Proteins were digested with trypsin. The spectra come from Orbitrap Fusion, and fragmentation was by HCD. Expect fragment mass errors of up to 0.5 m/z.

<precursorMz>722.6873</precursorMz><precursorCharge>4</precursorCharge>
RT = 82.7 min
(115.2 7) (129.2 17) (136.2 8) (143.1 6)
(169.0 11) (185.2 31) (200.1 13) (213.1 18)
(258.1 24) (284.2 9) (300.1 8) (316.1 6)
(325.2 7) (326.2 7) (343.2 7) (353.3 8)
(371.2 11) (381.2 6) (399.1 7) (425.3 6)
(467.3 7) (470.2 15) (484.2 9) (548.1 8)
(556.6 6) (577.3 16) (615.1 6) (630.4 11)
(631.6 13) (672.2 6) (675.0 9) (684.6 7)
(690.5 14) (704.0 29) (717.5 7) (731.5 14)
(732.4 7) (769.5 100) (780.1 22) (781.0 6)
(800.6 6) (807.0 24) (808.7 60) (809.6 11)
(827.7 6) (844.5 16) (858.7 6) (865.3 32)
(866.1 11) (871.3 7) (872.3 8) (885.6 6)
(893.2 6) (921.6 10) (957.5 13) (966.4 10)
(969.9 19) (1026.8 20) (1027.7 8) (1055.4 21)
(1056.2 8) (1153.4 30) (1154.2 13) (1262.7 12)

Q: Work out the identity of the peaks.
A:
| m/z | ion |
|---|---|
| 630.4 | y6 |
| 844.5 | y8 |
| 957.5 | y9 |
| 1262.7 | y12 |
| 780.1 | y15^2 |
| 808.7 | y16^2 |
| 865.3 | y17^2 |
| 577.3 | y17^3 |
| 921.6 | y18^2 |
| 1026.8 | y20^2 |
| 1055.4 | y21^2 |
| 704.0 | y21^3 |
| 1153.4 | y23^2 |
| 769.5 | y23^3 |
| 807.0 | y24^3 |
| 213.1 | b2 |
| 284.2 | b3 |
| 399.1 | b4 |
| 200.1 | b4^2 |
| 470.2 | b5 |
| 966.4 | b20^2 |
| 381.2 | b4-H2O |
| 185.2 | a2 |
| 731.5 | y7 or y14^2 |

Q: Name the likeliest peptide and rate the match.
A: VLADALPVGPLLIGPAKPAHILTPSVTAR 0.99

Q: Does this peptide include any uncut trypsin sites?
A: There are none.

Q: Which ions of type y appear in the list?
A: y6, y8, y9, y12, y15, y16, y17, y18, y20, y21, y23 and y24.